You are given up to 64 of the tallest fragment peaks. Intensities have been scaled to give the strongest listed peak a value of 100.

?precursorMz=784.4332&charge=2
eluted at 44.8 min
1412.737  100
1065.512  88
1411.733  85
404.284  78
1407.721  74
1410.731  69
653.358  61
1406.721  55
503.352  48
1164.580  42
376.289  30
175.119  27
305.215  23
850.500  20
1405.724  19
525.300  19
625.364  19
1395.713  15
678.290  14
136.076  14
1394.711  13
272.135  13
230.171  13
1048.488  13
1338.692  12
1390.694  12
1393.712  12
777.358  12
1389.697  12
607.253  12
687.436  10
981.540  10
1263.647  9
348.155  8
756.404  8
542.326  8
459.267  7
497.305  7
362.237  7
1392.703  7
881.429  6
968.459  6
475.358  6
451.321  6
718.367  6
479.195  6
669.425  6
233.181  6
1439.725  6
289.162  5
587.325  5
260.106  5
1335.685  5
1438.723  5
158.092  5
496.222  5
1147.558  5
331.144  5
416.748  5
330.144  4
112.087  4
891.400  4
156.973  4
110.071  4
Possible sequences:
1. (tmtpro)-VVPSYMQAVNR (high, 99%)
Mods: a TMTpro tag on the N-terminus
Molecular formula: C63[13C]7H115N17[15N]2O19S
Matched intensity: 43%
Backbone bonds with an ion: 9 of 10
From protein: Importin-4 (IPO4, Q8TEX9)
Residues: 751-761
Order taken from the database: A8-V9
What each peak is: {"1065.51": "y9", "404.28": "b1", "503.35": "b2", "1164.58": "y10", "376.29": "a1", "175.12": "y1", "305.22": "tag ion", "850.50": "b5", "678.29": "internal PSYMQA", "136.08": "imm(Y)", "272.14": "y2-NH3", "1048.49": "y9-NH3", "607.25": "internal PSYMQ", "687.44": "b4", "981.54": "b6", "348.16": "internal PSY", "459.27": "y4", "881.43": "y7", "968.46": "y8", "475.36": "a2", "718.37": "y6", "479.20": "internal PSYM", "669.43": "b4-H2O", "289.16": "y2", "587.33": "y5", "158.09": "y1-NH3", "1147.56": "y10-NH3", "331.14": "internal MQA", "330.14": "internal PSY-H2O", "112.09": "imm(R-NH3)"}

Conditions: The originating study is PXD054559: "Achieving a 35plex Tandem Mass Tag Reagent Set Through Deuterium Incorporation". Sample organism: Homo sapiens. Experimental condition: material: cells. The protease here was trypsin. Fragmented using HCD.